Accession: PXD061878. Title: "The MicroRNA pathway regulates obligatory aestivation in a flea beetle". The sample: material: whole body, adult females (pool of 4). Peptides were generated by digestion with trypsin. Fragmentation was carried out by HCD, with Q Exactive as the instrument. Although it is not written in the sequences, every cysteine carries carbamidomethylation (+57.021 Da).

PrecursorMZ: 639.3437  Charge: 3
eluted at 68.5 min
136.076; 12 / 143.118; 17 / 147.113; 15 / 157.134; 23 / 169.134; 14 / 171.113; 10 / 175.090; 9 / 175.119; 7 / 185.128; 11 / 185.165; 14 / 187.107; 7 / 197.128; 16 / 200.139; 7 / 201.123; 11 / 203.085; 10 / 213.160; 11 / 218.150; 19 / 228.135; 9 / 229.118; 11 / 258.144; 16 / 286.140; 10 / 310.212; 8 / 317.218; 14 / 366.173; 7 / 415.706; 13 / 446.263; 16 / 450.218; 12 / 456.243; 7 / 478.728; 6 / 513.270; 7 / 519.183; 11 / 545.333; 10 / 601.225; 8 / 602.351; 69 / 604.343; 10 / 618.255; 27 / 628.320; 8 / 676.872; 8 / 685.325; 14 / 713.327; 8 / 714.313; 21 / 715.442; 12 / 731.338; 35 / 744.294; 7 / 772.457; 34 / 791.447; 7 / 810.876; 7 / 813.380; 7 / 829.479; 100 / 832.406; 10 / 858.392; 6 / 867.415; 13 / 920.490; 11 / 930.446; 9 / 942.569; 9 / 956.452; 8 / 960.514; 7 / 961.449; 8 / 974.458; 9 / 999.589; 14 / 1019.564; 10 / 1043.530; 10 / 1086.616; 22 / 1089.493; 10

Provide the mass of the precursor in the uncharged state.
1915.009 Da, obtained as 3 × (m/z − 1.00728).

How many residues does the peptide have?
Length: 20 residues.

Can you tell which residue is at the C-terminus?
Lysine [K].

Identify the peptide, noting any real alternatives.
MANSDVLVSGLGGLGVEVAK, probability 99%

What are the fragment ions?
143.12 int. GL-CO, 147.11 y1+, 171.11 int. GL, 175.09 a2+, 185.17 int. VL-CO, 187.11 int. VS, 200.14 y2-H2O+, 201.12 y2-NH3+, 203.09 b2+, 213.16 int. VL, 218.15 y2+, 228.14 int. GLG, 229.12 int. VE, 258.14 int. SGL, 286.14 int. GVE, 317.22 y3+, 446.26 y4+, 519.18 b5+, 545.33 y5+, 601.23 b6-NH3+, 602.35 y6+, 618.26 b6+, 713.33 b7-H2O+, 714.31 b7-NH3+, 715.44 y7+, 731.34 b7+, 772.46 y8+, 791.45 y17-H2O++, 813.38 b8-NH3+, 829.48 y9+, 942.57 y10+, 956.45 b10-H2O+, 974.46 b10+, 999.59 y11+, 1086.62 y12+

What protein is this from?
E1 ubiquitin-activating enzyme (PSYICH_LOCUS677, A0A9P0CED6), residues 63 to 82.

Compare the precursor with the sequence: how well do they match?
Computed m/z 639.3434, giving +0.4 ppm error.

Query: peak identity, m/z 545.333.
That peak, m/z 545.333, is y5+: the last 5 residues (VEVAK), charge 1+.